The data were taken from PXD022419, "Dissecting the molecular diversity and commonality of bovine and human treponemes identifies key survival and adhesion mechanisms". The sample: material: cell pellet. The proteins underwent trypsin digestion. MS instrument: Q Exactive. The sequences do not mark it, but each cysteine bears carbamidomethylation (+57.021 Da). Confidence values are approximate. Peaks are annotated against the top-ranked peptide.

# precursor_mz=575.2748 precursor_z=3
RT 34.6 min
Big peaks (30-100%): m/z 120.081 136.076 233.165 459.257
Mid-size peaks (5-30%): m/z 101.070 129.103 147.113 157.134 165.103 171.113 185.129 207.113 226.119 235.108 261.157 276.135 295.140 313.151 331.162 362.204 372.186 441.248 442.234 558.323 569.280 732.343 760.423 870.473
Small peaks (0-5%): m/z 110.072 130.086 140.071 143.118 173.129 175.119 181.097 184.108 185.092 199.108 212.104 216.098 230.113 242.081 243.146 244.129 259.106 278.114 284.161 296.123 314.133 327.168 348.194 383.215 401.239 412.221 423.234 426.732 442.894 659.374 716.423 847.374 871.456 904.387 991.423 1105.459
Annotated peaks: 175.119 y1 +R, 383.215 y3 +HA, 569.280 y5 +GE, 732.343 y6 +Y, 847.374 y7 +D, 904.387 y8 +G, 991.423 y9 +S, 1105.459 y10 +N, 185.129 b2 +AI, 348.194 b3 +Y, 276.135 y5-H2O 2+, 157.134 a2, 110.072 imm H, 136.076 imm Y
Possible peptides:
1. AIYAVTNSGDYGEHAR (secure, 99%)
Modified residues: none
Chemical formula: C74H110N22O26
Error: +3.7 ppm
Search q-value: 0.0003
Protein match: Uncharacterized protein (HMPREF9195_01549, A0AA87NLC4)
Residues: 110-125
Observed mass: 1722.803 Da
Residues whose order the peaks leave open: A1-I2, A4-T6, G12-E13, H14-A15
Probable second peptide in the scan: IFQTTVPTNK/2 at m/z 574.82, with 147.113 y1, 261.157 y2, 362.204 y3, 459.257 y4, 558.323 y5, 659.374 y6, 760.423 y7